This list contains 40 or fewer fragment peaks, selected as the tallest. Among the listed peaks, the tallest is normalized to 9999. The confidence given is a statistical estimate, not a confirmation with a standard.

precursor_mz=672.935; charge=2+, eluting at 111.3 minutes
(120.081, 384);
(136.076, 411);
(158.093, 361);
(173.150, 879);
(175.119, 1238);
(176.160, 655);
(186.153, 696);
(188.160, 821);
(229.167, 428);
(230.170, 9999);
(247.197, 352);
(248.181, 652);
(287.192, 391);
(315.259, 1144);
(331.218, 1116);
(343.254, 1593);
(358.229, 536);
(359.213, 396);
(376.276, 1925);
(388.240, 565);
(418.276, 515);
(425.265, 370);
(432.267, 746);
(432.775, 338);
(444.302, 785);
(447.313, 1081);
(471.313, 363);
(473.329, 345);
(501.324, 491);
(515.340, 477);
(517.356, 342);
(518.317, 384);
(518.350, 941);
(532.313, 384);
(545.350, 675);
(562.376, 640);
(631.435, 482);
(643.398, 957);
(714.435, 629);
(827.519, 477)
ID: (+229.16)-LTAQALAAK(+229.16)
Certainty: very strong
Alternative assignments: nothing close
Theoretical neutral mass: 1343.8542 Da | Matched intensity: 58% | Bond coverage: 8 of 8 | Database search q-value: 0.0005 | From protein: Uncharacterized protein (EMIHUDRAFT_449962, R1EZJ1) | Location: 9-17 | Protein's organism: Emiliania huxleyi
Peaks accounted for: y1+ +K(+229.16) 376.276, y2+ +A 447.313, y3+ +A 518.350, y4+ +L 631.435, b1+ +(+229.16)-L 343.254, b2+ +T 444.302, b3+ +A 515.340, b4+ +Q 643.398, b5+ +A 714.435, b6+ +L 827.519, y3-NH3+ 501.324, a1+ 315.259, cleaved tag 230.170

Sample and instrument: Source species: Emiliania huxleyi. Proteins were subjected to digestion with trypsin. Instrument: Q Exactive HF (fragmentation by HCD).